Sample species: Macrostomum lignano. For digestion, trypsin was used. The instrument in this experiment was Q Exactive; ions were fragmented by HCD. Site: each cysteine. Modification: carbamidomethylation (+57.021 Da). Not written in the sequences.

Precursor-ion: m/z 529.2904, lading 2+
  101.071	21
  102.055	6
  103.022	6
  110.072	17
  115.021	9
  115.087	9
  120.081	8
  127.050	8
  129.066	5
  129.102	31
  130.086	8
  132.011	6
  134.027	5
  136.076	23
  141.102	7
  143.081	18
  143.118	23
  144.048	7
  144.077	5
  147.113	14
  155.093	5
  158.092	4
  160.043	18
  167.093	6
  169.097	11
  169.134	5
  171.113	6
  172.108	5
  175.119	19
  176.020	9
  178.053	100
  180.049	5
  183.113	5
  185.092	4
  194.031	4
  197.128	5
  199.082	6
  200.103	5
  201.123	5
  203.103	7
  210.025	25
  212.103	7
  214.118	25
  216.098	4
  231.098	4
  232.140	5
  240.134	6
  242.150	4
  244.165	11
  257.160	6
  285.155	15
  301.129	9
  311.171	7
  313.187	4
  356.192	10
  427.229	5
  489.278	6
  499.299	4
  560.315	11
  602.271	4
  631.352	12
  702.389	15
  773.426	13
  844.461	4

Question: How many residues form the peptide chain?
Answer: Number of residues: 13.

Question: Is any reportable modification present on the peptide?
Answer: None.

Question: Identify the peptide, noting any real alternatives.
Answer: AAAAAAAAAAATR - secure, 99%

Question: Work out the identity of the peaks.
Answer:
* 115.09 = a2
* 143.08 = b2
* 158.09 = y1-NH3
* 175.12 = y1
* 214.12 = b3
* 257.16 = a4
* 285.16 = b4
* 356.19 = b5
* 427.23 = b6
* 489.28 = y5
* 560.32 = y6
* 631.35 = y7
* 702.39 = y8
* 773.43 = y9
* 844.46 = y10

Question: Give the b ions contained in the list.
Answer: b2, b3, b4, b5 and b6.

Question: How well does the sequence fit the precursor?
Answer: Calculated m/z 529.2911 implies an error of -1.3 ppm.